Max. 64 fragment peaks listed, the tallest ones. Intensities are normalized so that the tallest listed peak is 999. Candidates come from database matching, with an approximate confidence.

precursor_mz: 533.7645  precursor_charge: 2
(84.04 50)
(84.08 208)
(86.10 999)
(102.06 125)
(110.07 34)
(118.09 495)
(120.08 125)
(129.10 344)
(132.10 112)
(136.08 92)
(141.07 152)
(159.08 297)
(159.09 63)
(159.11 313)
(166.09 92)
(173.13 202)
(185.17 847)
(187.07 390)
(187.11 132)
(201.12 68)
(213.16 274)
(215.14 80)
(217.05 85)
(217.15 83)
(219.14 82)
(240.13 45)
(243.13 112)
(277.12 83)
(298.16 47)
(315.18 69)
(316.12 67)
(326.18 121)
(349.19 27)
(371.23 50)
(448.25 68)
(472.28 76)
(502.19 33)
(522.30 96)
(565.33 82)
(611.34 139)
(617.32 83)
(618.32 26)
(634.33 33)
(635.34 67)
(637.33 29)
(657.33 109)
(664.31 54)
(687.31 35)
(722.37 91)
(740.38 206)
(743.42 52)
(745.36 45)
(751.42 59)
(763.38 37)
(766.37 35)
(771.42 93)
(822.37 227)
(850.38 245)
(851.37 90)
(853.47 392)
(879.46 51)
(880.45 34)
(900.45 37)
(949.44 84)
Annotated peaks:
y1: 118.09
y2: 217.15
y5: 565.33
y6: 751.42
y7: 880.45
b2: 187.07
b3: 316.12
b4: 502.19
b6: 687.31
b7: 850.38
b8: 949.44
a2: 159.08
int. KGY: 349.19
int. KGYV: 448.25
imm. E-H2O: 84.04
imm. K-NH3: 84.08
imm. E: 102.06
imm. Y: 136.08
imm. W: 159.09
First choice: GEEWKGYVV (prob. 99%)
Mods: none | Cleavages seen: 6 of 8 | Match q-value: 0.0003 | Protein match: Small ribosomal subunit protein eS6 (RPS6, P62753) | Position in protein: 42-50 | Species: Homo sapiens | Observed mass: 1065.514 Da | Residues the ladder does not order: G1-E2, K5-G6

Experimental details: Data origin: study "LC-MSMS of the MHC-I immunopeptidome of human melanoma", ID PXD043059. The sample was sourced from Homo sapiens. Conditions of this sample: extract: MHC class I immunoprecipitated peptides. Enzyme: none (no digestion step). The data come from orbitrap.